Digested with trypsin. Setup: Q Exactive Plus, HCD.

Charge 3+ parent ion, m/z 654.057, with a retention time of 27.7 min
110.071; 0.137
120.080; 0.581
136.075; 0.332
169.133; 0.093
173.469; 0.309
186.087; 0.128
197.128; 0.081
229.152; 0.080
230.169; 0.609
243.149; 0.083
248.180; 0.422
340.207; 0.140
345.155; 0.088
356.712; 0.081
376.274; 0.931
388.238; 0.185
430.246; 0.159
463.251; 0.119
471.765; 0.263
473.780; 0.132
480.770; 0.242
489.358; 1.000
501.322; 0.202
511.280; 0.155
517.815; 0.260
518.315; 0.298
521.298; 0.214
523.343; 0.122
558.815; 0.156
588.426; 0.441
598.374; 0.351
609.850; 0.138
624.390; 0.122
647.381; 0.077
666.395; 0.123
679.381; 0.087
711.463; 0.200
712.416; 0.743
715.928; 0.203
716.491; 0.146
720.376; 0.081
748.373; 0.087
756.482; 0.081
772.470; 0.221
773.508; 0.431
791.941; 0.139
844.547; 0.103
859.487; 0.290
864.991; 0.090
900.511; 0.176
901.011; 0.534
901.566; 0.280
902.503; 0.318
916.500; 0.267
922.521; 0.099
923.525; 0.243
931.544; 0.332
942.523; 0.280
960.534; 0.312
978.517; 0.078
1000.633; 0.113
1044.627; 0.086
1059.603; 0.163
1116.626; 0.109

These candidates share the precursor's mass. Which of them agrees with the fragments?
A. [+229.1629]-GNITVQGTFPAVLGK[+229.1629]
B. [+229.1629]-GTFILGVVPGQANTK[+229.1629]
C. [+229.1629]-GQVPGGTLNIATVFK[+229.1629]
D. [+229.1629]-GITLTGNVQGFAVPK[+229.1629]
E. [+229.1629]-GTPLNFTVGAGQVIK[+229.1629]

Candidate E.

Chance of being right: 99%
Matched peaks:
- y1, 376.274
- y2, 489.358
- y3, 588.426
- y4, 716.491
- y5, 773.508
- y6, 844.547
- y7, 901.566
- y8, 1000.633
- b2, 388.238
- b4, 598.374
- b5, 712.416
- b6, 859.487
- b7, 960.534
- b8, 1059.603
- b9, 1116.626
- y5-NH3, 756.482
- b7-H2O, 942.523
- int(GQ), 186.087
- F immonium, 120.080
- whole tag, 230.169